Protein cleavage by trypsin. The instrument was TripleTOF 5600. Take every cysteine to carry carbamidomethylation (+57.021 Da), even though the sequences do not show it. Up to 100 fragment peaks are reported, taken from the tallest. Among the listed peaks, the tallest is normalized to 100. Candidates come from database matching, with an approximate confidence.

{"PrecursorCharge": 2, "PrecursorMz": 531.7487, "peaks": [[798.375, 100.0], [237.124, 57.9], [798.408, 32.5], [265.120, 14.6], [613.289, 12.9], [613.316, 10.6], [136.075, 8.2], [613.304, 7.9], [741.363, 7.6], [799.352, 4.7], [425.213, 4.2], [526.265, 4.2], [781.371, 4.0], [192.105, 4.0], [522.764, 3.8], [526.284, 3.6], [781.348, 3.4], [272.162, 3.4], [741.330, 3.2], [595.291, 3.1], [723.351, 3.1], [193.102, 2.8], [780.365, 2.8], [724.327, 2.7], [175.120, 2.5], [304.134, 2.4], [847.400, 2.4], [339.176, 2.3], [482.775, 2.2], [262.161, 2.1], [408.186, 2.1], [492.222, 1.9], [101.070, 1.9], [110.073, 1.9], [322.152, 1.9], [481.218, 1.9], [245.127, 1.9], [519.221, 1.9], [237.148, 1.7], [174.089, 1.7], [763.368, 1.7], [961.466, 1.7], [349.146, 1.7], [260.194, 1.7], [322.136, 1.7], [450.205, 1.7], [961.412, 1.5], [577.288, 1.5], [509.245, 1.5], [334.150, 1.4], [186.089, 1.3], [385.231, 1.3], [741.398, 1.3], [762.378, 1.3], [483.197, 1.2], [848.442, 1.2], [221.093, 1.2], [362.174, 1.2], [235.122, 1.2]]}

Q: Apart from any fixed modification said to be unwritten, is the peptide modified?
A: No, nothing to report.

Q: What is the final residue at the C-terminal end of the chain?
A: R = arginine.

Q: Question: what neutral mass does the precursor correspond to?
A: The calculation (m/z − 1.00728) × 2 returns 1061.483 Da.

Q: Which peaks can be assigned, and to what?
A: 175.120 y1 +R, 425.213 y3 +YS, 526.265 y4 +T, 613.289 y5 +S, 741.363 y6 +Q, 798.375 y7 +G, 481.218 y8^2 +Y, 265.120 b2 +TY, 322.136 b3 +G, 450.205 b4 +Q, 245.127 y2-NH3, 408.186 y3-NH3, 509.245 y4-NH3, 595.291 y5-H2O, 723.351 y6-H2O, 724.327 y6-NH3, 362.174 y6-H2O^2, 780.365 y7-H2O, 781.348 y7-NH3, 304.134 b3-H2O, 519.221 b5-H2O, 237.124 a2, 186.089 int(GQ), 221.093 int(YG), 101.070 imm Q, 136.075 imm Y

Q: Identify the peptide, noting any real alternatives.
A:
1. TYGQSTYSR, almost certain, 99%

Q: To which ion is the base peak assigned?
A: mz=798.375; ion=y7; description=the last 7 residues (GQSTYSR), charge 1+

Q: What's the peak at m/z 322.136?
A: The signal at m/z 322.136 is annotated b3: the first 3 residues (TYG), charge 1+.

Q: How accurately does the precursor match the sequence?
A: The theoretical m/z is 531.7462, which gives an error of +4.8 ppm.